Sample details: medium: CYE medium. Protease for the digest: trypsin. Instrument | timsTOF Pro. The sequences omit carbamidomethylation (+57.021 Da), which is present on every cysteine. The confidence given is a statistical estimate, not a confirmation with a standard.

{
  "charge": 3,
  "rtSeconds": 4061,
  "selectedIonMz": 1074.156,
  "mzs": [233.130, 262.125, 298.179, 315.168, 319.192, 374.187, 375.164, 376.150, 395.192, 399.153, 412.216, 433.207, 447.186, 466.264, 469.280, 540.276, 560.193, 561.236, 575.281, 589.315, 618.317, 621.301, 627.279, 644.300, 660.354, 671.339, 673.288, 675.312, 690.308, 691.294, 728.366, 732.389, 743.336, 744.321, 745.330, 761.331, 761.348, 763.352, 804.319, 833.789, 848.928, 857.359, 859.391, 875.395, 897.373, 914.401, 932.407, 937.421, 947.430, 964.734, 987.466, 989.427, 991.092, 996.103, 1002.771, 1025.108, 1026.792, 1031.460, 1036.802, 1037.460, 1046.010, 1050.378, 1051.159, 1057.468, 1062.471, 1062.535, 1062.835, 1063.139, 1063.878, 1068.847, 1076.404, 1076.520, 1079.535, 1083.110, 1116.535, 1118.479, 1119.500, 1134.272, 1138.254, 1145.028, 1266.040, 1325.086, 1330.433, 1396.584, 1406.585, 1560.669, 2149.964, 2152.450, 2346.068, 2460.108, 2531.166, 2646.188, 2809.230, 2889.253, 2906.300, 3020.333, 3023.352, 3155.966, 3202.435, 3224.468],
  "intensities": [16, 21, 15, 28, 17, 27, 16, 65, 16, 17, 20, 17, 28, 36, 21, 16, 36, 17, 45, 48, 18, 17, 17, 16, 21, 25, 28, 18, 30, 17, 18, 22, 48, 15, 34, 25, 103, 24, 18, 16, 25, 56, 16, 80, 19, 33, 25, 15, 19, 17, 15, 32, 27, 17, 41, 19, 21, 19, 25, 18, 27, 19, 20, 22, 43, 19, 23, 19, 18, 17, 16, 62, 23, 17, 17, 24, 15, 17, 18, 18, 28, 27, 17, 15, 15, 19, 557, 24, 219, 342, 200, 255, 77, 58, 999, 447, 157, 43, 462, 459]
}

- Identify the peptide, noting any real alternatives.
  LSNPYDANGGEEDYLGANVYHTNPYFATK [99%]

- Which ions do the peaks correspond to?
  - 319.192: y3
- 466.264: y4
- 621.301: y10 2+
- 987.466: y17 2+
- 1116.535: y19 2+
- 1145.028: y20 2+
- 2346.068: y21
- 2460.108: y22
- 2531.166: y23
- 2646.188: y24
- 2809.230: y25
- 2906.300: y26
- 3020.333: y27
- 315.168: b3
- 412.216: b4
- 575.281: b5
- 690.308: b6
- 761.348: b7
- 875.395: b8
- 932.407: b9
- 989.427: b10
- 1118.479: b11
- 1396.584: y25-NH3 2+
- 2889.253: y26-NH3
- 395.192: b4-NH3
- 673.288: b6-NH3
- 743.336: b7-H2O
- 744.321: b7-NH3
- 914.401: b9-H2O
- 375.164: int. NPY
- 376.150: int. PYD
- 447.186: int. PYDA

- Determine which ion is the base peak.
  m/z 2906.300 = y26; the last 26 residues (PYDANGGEEDYLGANVYHTNPYFATK), charge 1+.